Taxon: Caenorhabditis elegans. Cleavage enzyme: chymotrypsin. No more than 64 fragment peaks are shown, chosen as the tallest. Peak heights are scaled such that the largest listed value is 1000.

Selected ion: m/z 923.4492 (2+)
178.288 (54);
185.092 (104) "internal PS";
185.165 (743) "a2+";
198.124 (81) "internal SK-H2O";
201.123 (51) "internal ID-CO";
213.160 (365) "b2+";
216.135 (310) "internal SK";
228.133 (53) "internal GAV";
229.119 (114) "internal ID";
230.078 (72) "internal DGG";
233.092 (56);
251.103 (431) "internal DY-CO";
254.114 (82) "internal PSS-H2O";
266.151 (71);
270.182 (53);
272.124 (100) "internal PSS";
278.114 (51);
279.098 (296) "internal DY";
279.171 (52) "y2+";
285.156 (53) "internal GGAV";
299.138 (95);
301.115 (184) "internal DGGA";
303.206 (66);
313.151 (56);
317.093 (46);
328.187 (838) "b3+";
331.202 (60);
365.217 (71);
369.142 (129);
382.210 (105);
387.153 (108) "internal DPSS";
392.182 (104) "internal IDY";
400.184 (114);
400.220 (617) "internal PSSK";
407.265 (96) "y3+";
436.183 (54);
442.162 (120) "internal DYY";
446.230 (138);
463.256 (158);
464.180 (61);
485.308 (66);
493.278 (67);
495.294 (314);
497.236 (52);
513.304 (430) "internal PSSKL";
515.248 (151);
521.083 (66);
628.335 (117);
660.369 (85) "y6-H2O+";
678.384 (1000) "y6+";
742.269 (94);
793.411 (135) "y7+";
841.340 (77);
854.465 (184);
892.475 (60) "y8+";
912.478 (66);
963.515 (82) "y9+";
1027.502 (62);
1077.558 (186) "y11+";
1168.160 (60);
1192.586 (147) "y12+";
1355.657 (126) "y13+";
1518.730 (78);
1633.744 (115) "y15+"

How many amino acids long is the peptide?
It contains 17 residues.

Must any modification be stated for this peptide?
No, none.

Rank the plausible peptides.
  VIDYYDGGAVDPSSKLF - high

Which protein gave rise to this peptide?
Probable holocytochrome-c-type synthase (cchl-1, P53703), residues 215 to 231.

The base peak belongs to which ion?
Peak at m/z 678.384, assigned y6+: the last 6 residues (PSSKLF), charge 1+.

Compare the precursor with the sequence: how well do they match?
By calculation the m/z is 923.4489, which means an error of +0.3 ppm.